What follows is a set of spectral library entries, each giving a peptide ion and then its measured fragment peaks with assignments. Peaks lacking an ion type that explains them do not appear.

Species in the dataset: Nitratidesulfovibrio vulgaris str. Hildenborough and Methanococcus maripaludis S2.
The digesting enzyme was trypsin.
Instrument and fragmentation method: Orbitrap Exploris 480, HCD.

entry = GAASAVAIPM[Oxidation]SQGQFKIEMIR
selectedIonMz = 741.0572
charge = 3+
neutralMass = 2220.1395
101.0711 0.04 = a2
129.0660 0.07 = b2
157.1338 0.05 = AI-CO internal
159.0770 0.04 = AS internal
171.1132 0.04 = AV internal
175.1195 0.05 = y1
185.1286 0.03 = AI internal
200.1035 0.07 = b3
242.1506 0.05 = AVA internal
245.0959 0.06 = PM[Oxidation] internal
258.1461 0.04 = SAV internal
269.1251 0.11 = b4-H2O
287.1364 0.05 = b4
329.1833 0.07 = ASAV internal
330.1797 0.04 = a5
340.1619 0.10 = b5-H2O
358.1711 0.09 = b5
419.2441 0.03 = y3
439.2311 0.06 = b6-H2O
457.2411 0.06 = b6
460.1864 0.02 = PM[Oxidation]SQ internal
500.2835 0.02 = a7
510.2705 0.03 = b7-H2O
528.2774 0.08 = b7
548.2889 0.06 = y4
623.3492 0.02 = b8-H2O
641.3636 0.02 = b8
661.3679 0.05 = y5
668.8589 0.05 = y11++
735.3780 0.02 = parent-NH3+++
758.9026 0.51 = y13-CH4SO++
781.8999 0.03 = y13-H2O++
782.3947 0.07 = y13-NH3++
789.4650 0.03 = y6
790.9019 1.00 = y13++
815.4478 0.07 = y14-CH4SO++
847.4464 0.13 = y14++
850.9654 0.04 = y15-CH4SO++
882.9640 0.10 = y15++
900.4964 0.03 = y16-CH4SO++
932.4995 0.06 = y16++
936.5361 0.05 = y7
968.0152 0.02 = y17++
1121.6132 0.08 = y9
1249.6757 0.02 = y10
1336.7086 0.07 = y11
1516.8020 0.04 = y13-CH4SO
1580.7966 0.06 = y13
END
How sure: 99%

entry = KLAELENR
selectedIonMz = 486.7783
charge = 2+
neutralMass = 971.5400
101.1075 0.06 = a1
175.1193 0.04 = y1
214.1915 0.02 = a2
224.1760 0.05 = b2-H2O
225.1601 0.03 = b2-NH3
242.1865 0.06 = b2
272.1358 0.02 = y2-NH3
285.2293 0.01 = a3
289.1628 0.10 = y2
295.2118 0.02 = b3-H2O
296.1971 0.01 = b3-NH3
313.2255 0.02 = b3
314.1717 0.02 = LAE internal
418.2046 0.04 = y3
425.2405 0.01 = b4-NH3
442.2672 0.02 = b4
477.7750 0.03 = parent-H2O++
478.2651 0.15 = parent-NH3++
514.2643 0.01 = y4-NH3
531.2897 0.13 = y4
642.3208 0.02 = y5-H2O
660.3329 0.17 = y5
684.3918 0.02 = b6
713.3591 0.02 = y6-H2O
714.3452 0.02 = y6-NH3
731.3696 1.00 = y6
844.4551 0.58 = y7
END
How sure: 99%